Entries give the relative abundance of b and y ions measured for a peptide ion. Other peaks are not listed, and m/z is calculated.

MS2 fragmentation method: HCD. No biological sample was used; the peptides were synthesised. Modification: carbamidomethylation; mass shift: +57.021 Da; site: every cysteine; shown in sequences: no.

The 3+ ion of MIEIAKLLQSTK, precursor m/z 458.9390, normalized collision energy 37
	147.1128; 0.48 y1
	168.0999; 0.01 y3²⁺
	245.1318; 0.31 b2
	248.1605; 0.32 y2
	335.1925; 0.68 y3
	374.1744; 0.14 b3
	409.2607; 0.22 y7²⁺
	444.7793; 0.23 y8²⁺
	463.2511; 0.47 y4
	487.2585; 0.01 b4
	501.3213; 0.15 y9²⁺
	565.8426; 0.15 y10²⁺
	576.3351; 0.88 y5
	622.3846; 0.05 y11²⁺
	689.4192; 1.00 y6
	817.5142; 0.48 y7
	888.5513; 0.74 y8
	1001.6354; 0.14 y9
	1130.6780; 0.04 y10

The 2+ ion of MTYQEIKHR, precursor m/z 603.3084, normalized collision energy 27
	175.1190; 0.36 y1
	233.0954; 0.24 b2
	312.1779; 0.52 y2
	396.1588; 0.07 b3
	405.7327; 0.08 y6²⁺
	440.2728; 0.32 y3
	487.2643; 1.00 y7²⁺
	524.2173; 0.09 b4
	537.7881; 0.62 y8²⁺
	553.3569; 0.30 y4
	653.2599; 0.25 b5
	682.3995; 0.48 y5
	766.3440; 0.12 b6
	810.4581; 0.44 y6
	973.5214; 0.50 y7
	1074.5691; 0.13 y8

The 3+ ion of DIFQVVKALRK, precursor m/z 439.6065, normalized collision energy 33
	147.1128; 0.01 y1
	229.1183; 0.11 b2
	303.2139; 0.03 y2
	308.2187; 0.07 y5²⁺
	357.7529; 0.04 y6²⁺
	407.2871; 0.16 y7²⁺
	416.2980; 0.06 y3
	471.3164; 0.18 y8²⁺
	487.3351; 0.39 y4
	544.8506; 1.00 y9²⁺
	601.3926; 0.02 y10²⁺
	615.4301; 0.41 y5
	714.4985; 0.50 y6
	813.5669; 0.52 y7
	941.6255; 0.03 y8

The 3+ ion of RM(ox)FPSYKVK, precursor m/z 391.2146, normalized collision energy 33
	147.1128; 0.22 y1
	152.5755; 0.06 b2²⁺
	226.1097; 0.03 b3²⁺
	246.1812; 0.30 y2
	269.1734; 0.02 y4²⁺
	304.1438; 0.91 b2
	374.2762; 0.28 y3
	451.2122; 1.00 b3
	537.3395; 0.26 y4
	624.3715; 0.40 y5
	635.2970; 0.09 b5
	721.4243; 0.16 y6
	798.3604; 0.05 b6

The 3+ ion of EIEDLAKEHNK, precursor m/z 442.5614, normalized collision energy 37
	147.1128; 0.41 y1
	261.1557; 0.90 y2
	328.1797; 0.24 y5²⁺
	363.6983; 0.57 y6²⁺
	398.2146; 0.81 y3
	420.2403; 0.51 y7²⁺
	477.7538; 0.35 y8²⁺
	527.2573; 0.83 y4
	533.2642; 0.59 b9²⁺
	542.2751; 0.32 y9²⁺
	655.3522; 0.77 y5
	726.3893; 1.00 y6
	839.4734; 0.18 y7
	954.5003; 0.07 y8

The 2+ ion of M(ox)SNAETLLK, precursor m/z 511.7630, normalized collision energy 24
	147.1128; 0.68 y1
	235.0747; 0.81 b2
	260.1969; 0.45 y2
	349.1176; 0.23 b3
	373.2809; 0.19 y3
	394.7292; 0.03 y7²⁺
	420.1548; 0.16 b4
	474.3286; 0.55 y4
	549.1973; 0.06 b5
	603.3712; 0.55 y5
	650.2450; 0.03 b6
	674.4083; 0.71 y6
	763.3291; 0.06 b7
	788.4512; 1.00 y7
	875.4833; 0.52 y8

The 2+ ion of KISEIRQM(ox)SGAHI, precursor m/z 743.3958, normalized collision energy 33
	242.1863; 0.10 b2
	269.1608; 1.00 y2
	329.2183; 0.05 b3
	340.1979; 0.07 y3
	397.2194; 0.13 y4
	458.2609; 0.05 b4
	484.2514; 0.08 y5
	609.3190; 0.09 b11²⁺
	622.8062; 0.21 y11²⁺
	677.8484; 0.48 b12²⁺
	679.3483; 0.16 y12²⁺
	759.3454; 0.05 y7
	1002.5401; 0.07 b8
	1146.5936; 0.08 b10
	1217.6307; 0.34 b11
	1244.6052; 0.20 y11